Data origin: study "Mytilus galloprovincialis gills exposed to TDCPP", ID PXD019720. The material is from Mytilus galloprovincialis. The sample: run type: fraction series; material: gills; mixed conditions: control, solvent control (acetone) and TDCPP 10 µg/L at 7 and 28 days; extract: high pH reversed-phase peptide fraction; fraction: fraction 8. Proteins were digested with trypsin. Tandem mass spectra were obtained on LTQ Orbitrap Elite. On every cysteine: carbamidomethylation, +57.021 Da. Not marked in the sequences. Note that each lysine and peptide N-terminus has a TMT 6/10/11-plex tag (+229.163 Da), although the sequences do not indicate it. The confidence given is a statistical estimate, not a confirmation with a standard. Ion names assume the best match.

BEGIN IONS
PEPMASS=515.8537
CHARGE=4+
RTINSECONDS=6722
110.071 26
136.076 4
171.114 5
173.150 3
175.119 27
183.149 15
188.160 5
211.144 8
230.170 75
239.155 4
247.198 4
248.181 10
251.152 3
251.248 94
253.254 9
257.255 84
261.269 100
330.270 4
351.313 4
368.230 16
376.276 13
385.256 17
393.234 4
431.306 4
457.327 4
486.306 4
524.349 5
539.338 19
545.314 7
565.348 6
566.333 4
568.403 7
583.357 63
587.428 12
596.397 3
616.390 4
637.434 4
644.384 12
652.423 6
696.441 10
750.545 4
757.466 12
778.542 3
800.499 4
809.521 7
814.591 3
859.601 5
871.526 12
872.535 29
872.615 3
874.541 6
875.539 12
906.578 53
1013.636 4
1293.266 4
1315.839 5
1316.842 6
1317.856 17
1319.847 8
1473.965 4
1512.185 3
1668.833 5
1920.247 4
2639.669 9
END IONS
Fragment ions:
* 175.12 = y1
* 385.26 = y3
* 486.31 = y4
* 583.36 = y5
* 696.44 = y6
* 809.52 = y7
* 906.58 = y8
* 1473.97 = y11
* 587.43 = b1
* 368.23 = y3-NH3
* 565.35 = y5-H2O
* 566.33 = y5-NH3
* 568.40 = int. PLK
* 778.54 = int. PLKPI
* 230.17 = intact tag
ID: KPLKPIIPTPLR (secure, 99%)
Modified residues: only the fixed ones
Precursor mass error: +0.1 ppm
Share of listed intensity explained: 33%
Bonds covered: 8 of 11
Protein: Cytokine-like nuclear factor N-PAC (MGAL_10B076947, A0A8B6GPA0)
Position in protein: 80-91
Observed mass: 2059.386 Da
Residues the ladder does not order: P2-K4, P10-L11